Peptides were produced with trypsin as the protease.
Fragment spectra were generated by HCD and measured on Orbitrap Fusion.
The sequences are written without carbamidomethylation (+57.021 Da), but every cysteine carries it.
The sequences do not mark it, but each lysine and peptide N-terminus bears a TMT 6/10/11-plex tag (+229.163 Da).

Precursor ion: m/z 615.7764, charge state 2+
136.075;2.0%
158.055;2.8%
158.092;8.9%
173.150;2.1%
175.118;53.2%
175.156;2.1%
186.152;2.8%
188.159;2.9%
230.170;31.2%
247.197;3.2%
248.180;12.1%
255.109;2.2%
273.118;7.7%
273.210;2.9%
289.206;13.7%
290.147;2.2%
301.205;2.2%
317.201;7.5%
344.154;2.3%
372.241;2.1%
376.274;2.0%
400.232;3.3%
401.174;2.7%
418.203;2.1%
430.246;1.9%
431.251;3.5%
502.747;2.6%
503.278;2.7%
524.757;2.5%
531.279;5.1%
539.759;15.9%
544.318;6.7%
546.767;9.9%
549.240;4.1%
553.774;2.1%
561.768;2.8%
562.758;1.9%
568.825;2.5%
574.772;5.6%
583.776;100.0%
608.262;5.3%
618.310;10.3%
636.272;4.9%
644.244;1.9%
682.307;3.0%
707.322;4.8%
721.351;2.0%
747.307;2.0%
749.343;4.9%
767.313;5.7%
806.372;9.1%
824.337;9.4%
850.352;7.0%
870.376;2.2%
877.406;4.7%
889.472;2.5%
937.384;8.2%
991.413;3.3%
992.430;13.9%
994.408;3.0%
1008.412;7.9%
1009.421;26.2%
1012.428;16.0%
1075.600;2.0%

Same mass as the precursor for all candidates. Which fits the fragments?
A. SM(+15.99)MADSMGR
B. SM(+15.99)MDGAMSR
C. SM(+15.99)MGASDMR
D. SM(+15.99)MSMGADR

The answer is D. b and y ions matched: 4 for A, 4 for B, 4 for C and 9 for D.

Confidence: 95%
Fragment assignments: precursor-CH4SO++ (583.776), y1+ (175.118), cleaved tag (230.170), b8-CH4SO+ (992.430), a1+ (289.206), b4-CH4SO+ (618.310), b6-CH4SO+ (806.372), y1-NH3+ (158.092), y2-NH3+ (273.118), b1+ (317.201), y8-CH4SO+ (850.352), y7+ (767.313), b3-CH4SO+ (531.279), y6+ (636.272), b7-CH4SO+ (877.406), y5+ (549.240), b4+ (682.307), y4-NH3+ (401.174), y3-NH3+ (344.154), b6+ (870.376), y2+ (290.147), y4+ (418.203)